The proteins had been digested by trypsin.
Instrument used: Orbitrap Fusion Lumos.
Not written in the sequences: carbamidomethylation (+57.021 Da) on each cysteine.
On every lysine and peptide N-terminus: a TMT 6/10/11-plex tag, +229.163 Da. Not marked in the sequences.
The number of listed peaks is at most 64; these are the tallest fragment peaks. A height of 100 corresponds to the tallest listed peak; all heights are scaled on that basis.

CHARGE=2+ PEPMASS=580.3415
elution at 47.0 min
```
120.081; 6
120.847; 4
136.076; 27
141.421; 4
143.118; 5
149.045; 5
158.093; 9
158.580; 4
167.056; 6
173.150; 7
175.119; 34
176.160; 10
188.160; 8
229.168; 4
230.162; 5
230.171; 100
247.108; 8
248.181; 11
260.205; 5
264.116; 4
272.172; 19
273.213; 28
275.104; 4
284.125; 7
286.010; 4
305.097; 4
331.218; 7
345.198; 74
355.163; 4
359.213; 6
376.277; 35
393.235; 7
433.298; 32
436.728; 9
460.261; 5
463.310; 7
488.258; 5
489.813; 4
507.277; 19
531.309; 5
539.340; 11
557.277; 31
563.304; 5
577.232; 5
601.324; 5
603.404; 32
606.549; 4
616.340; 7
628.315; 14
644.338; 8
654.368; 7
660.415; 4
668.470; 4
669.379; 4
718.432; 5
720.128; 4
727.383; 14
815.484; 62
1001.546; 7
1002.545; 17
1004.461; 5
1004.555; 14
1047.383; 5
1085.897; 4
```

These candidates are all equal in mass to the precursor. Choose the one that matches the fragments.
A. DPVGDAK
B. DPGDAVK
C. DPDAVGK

C, which is DPDAVGK. Matches (b and y ions) = 4 for A, 4 for B and 9 for C.

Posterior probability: 99%
What each peak is:
- y1, 376.28
- y2, 433.30
- y4, 603.40
- y5, 718.43
- y6, 815.48
- b1, 345.20
- b3, 557.28
- b4, 628.32
- b5, 727.38
- PDA internal, 284.13
- intact tag, 230.17